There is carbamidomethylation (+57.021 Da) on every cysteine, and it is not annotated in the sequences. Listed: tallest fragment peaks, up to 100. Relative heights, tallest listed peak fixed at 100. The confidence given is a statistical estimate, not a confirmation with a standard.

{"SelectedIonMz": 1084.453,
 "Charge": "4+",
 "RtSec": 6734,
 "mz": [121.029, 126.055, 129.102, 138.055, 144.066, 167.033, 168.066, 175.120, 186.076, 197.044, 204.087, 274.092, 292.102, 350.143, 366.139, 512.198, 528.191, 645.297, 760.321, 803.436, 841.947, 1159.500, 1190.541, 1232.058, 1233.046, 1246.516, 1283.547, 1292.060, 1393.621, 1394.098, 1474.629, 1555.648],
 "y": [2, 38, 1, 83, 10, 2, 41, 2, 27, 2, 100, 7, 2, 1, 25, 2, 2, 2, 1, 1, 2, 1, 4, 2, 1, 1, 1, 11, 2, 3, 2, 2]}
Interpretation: FKLDWLGNCSGLNDDSYGYR plus an N-glycan near 1955 Da; its composition is open (confidence 0.90)
Measured neutral mass: 4333.783 Da
Annotation: 138.055 is oxonium HexNAc fragment, 144.066 is oxonium HexNAc fragment, 168.066 is oxonium HexNAc-2H2O, 175.120 is y_1, 186.076 is oxonium HexNAc-H2O, 204.087 is oxonium HexNAc, 274.092 is oxonium NeuAc-H2O, 292.102 is oxonium NeuAc, 366.139 is oxonium HexHexNAc, 528.191 is oxonium Hex2HexNAc, 645.297 is y_5, 760.321 is y_6, 803.436 is b_6, 1159.500 is y_10, 1190.541 is Y0^2, 1246.516 is y_11, 1292.060 is Y1^2, 1393.621 is Y2^2, 1474.629 is Y3^2, 1555.648 is Y4^2

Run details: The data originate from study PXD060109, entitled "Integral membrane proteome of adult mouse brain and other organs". Organism: Mus musculus. The proteins had been digested by trypsin.